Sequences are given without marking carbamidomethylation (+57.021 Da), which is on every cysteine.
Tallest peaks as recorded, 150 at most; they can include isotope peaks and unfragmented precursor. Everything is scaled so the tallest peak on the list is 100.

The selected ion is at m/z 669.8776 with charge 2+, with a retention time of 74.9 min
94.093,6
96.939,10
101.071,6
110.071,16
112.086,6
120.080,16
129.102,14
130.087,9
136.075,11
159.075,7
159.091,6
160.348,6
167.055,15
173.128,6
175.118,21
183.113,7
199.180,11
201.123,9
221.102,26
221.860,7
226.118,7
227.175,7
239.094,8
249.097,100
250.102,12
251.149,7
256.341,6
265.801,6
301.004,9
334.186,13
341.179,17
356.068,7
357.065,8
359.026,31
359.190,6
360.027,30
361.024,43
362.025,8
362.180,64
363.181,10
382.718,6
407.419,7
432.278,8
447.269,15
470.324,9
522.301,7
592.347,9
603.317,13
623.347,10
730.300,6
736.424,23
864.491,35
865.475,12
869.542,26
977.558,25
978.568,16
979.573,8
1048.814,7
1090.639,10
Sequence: (-17.03)-QHLIQLYIATR
Estimated confidence: 99%
Next best: n/a
Explained intensity: 52% | Cleavages seen: 6 of 10 | From protein: Uncharacterized protein (NITMOv2_3773, A0A0K2GH35) | Organism: Nitrospira moscoviensis | Measured neutral mass: 1337.741 Da | Order not fixed by the main ion series: Q1-H2, Y7-T10
Annotated peaks:
| m/z | ion |
|---|---|
| 101.071 | Imm-Q |
| 110.071 | Imm-H |
| 112.086 | Imm-R-NH3 |
| 136.075 | Imm-Y |
| 175.118 | y1+ |
| 199.180 | internal-LI-CO |
| 221.102 | a2+ |
| 227.175 | internal-LI |
| 249.097 | b2+ |
| 250.102 | b2+ M+1 |
| 251.149 | internal-HL |
| 334.186 | a3+ |
| 362.180 | b3+ |
| 363.181 | b3+ M+1 |
| 603.317 | b5+ |
| 623.347 | y5+ |
| 736.424 | y6+ |
| 864.491 | y7+ |
| 977.558 | y8+ |
| 978.568 | y8+ M+1 |
| 979.573 | y8+ M+2 |
| 1090.639 | y9+ |

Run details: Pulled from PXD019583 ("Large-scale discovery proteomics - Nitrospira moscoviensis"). The sample comes from Nitrospira moscoviensis. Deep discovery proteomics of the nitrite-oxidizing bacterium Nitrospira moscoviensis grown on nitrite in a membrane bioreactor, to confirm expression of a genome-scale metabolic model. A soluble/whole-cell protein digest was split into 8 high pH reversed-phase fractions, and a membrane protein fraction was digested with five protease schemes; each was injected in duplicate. Recorded for this sample: run type: fraction series; strain: M-1; genome: NZ_CP011801.1; material: cells; medium: NOB mineral salts medium with nitrite; setting: membrane bioreactor, steady state; extract: soluble protein fraction, high pH reversed-phase fractionated; fraction: high pH fraction 7. Peptides were generated by digestion with trypsin. The instrument in this experiment was Q Exactive.